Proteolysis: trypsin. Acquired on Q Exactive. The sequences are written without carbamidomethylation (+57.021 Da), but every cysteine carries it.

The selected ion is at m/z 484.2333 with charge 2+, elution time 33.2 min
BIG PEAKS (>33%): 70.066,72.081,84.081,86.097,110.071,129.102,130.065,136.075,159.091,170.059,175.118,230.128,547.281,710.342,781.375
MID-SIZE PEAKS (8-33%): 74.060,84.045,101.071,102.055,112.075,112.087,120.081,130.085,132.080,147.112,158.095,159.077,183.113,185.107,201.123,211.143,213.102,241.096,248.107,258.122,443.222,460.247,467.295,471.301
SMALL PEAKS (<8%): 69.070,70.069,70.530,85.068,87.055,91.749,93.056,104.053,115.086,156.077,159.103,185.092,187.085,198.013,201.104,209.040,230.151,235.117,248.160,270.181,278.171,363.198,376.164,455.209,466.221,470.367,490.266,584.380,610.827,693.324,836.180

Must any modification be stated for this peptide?
No reportable modification.

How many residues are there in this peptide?
The peptide has 8 residues.

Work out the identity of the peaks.
immonium P = 70.066; immonium T = 74.060; immonium R-NH3 = 112.087; immonium Y = 136.075; immonium W = 159.091; y1 = 175.118; SP internal = 185.092; a2 = 230.128; b2 = 258.122; y3 = 363.198; y4-NH3 = 443.222; y4 = 460.247; y5 = 547.281; y6 = 710.342; y7 = 781.375

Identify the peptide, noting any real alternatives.
WAYSPTSR
Probability correct: 99%
Alternative assignments: none

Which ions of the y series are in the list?
y1, y3, y4, y5, y6 and y7.

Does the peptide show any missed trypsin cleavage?
Missed sites: 0.